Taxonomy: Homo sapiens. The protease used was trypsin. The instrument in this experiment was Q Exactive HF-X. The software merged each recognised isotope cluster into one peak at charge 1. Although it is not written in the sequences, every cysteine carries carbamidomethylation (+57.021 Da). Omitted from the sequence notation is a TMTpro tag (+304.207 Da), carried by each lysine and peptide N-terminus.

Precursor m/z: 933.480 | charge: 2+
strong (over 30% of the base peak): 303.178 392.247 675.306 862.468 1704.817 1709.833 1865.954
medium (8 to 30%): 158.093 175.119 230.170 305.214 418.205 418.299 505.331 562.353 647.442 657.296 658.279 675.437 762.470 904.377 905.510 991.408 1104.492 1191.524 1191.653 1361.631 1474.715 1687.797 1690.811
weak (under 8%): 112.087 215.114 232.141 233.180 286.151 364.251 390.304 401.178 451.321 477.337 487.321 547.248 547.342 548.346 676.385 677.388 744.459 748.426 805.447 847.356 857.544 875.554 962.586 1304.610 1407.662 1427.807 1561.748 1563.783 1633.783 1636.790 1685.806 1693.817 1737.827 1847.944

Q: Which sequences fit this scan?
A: SLGLSLSGGDQEDAGR (confidence 99%)

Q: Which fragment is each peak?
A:
112.087,immonium R-NH3
158.093,y1-NH3+
175.119,y1+
215.114,y2-NH3+
232.141,y2+
286.151,y3-NH3+
303.178,y3+
305.214,cleaved tag
364.251,a1+
392.247,b1+
401.178,y4-NH3+
418.205,y4+
477.337,a2+
487.321,b2-H2O+
505.331,b2+
547.248,y5+
562.353,b3+
647.442,a4+
657.296,y6-H2O+
658.279,y6-NH3+
675.306,y6+
675.437,b4+
744.459,b5-H2O+
762.470,b5+
847.356,y8+
857.544,b6-H2O+
875.554,b6+
904.377,y9+
962.586,b7+
991.408,y10+
1104.492,y11+
1191.524,y12+
1191.653,b10+
1304.610,y13+
1361.631,y14+
1474.715,y15+
1563.783,b13+
1865.954,prec+

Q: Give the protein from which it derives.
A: N-acetyl-D-glucosamine kinase (NAGK, Q9UJ70), residues 70 to 85.

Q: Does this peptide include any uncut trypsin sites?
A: None.

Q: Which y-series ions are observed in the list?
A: y1, y2, y3, y4, y5, y6, y8, y9, y10, y11, y12, y13, y14 and y15.

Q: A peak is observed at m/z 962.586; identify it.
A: The peak at m/z 962.586 is assigned to b7+, which represents the first 7 residues (SLGLSLS), charge 1+.